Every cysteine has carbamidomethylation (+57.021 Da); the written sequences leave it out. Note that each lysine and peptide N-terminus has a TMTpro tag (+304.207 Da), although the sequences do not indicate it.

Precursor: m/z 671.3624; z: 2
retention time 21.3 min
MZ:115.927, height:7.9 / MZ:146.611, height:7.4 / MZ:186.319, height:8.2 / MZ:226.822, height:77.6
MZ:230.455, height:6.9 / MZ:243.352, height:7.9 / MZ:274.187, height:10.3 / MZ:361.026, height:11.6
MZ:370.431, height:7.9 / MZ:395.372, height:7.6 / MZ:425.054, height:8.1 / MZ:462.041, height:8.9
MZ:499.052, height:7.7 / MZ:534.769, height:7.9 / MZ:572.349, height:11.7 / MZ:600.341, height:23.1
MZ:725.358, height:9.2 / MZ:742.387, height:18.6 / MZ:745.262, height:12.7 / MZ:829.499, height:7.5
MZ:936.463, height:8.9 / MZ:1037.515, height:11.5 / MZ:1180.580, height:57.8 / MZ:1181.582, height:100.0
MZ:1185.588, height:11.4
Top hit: TGHPQNEVR
Estimated confidence: 0.90
Could also be: none
Calculated mass: 1340.7122 Da; Precursor mass error: -1.4 ppm; Bond coverage: 3 of 8; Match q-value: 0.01; Precursor neutral mass: 1340.710 Da; Residues the ladder does not order: G2-H3, P4-E7, V8-R9
Fragment matches:
274.19 y2
534.77 b7(2+)
572.35 a3
600.34 b3
725.36 y6-17
742.39 y6
936.46 y8

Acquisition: The digestion used trypsin. Acquisition was done on Orbitrap Fusion Lumos.